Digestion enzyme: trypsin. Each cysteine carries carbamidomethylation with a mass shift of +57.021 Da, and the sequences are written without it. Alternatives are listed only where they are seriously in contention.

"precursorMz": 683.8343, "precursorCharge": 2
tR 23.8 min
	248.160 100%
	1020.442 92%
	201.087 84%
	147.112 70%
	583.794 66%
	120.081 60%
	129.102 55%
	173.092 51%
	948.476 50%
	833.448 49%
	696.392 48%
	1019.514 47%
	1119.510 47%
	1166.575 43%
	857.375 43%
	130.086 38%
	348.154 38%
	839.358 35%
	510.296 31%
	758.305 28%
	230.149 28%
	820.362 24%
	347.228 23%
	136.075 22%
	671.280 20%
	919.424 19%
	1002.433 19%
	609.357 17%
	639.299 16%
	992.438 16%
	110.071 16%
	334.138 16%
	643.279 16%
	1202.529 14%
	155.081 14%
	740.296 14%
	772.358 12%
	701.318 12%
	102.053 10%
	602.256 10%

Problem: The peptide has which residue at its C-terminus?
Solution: That is lysine (K).

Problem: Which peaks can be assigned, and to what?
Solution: 147.112: y1 +K, 248.160: y2 +T, 347.228: y3 +V, 510.296: y4 +Y, 609.357: y5 +V, 696.392: y6 +S, 833.448: y7 +H, 948.476: y8 +D, 1019.514: y9 +A, 1166.575: y10 +F, 583.794: y10^2, 201.087: b2 +AE, 348.154: b3 +F, 671.280: b6 +ADH, 758.305: b7 +S, 857.375: b8 +V, 1020.442: b9 +Y, 1119.510: b10 +V, 129.102: y1-H2O, 130.086: y1-NH3, 230.149: y2-H2O, 740.296: b7-H2O, 839.358: b8-H2O, 1002.433: b9-H2O, 1202.529: b11-H2O, 173.092: a2, 643.279: a6, 334.138: internal FAD, 110.071: Imm-H, 120.081: Imm-F, 136.075: Imm-Y

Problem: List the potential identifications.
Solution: AEFADHSVYVTK
P(correct): 0.99

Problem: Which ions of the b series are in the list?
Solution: b2, b3, b6, b7, b8, b9 and b10.

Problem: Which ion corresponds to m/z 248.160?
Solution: m/z 248.160 is assigned as y2, that is, the last 2 residues (TK), charge 1+.

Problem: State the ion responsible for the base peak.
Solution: Assignment for m/z 248.160: y2, i.e. the last 2 residues (TK), charge 1+.